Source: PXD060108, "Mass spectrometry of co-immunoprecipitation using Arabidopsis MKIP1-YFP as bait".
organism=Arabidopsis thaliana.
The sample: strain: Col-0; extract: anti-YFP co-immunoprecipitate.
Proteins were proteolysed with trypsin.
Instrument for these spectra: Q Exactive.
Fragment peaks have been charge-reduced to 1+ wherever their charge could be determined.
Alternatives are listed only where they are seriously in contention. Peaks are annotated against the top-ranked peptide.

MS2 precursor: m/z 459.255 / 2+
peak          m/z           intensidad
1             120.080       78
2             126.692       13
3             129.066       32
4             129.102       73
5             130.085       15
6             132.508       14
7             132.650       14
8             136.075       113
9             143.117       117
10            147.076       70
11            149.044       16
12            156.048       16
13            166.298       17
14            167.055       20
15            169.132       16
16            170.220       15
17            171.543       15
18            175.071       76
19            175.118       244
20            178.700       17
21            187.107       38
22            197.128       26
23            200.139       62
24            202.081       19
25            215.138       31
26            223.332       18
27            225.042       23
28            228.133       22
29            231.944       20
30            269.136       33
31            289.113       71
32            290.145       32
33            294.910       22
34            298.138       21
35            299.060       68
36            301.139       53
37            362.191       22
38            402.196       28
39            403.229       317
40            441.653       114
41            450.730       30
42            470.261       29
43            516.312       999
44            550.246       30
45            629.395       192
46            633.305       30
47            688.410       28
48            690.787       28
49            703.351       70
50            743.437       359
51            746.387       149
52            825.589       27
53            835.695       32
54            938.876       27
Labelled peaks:
m/z 147.076: a2
m/z 175.071: b2
m/z 175.118: y1
m/z 200.139: internal NI-28
m/z 202.081: internal SN
m/z 228.133: internal NI
m/z 289.113: b3
m/z 290.145: y2
m/z 402.196: b4
m/z 403.229: y3
m/z 516.312: y4
m/z 629.395: y5
m/z 743.437: y6
Peptide call: SSNILLDR
Match confidence: almost certain, 99%
Formula: C38H68N12O14
Monoisotopic mass: 916.4978 Da
Matched intensity: 61%
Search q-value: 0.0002
Neutral mass: 916.495 Da
Residues whose order the peaks leave open: none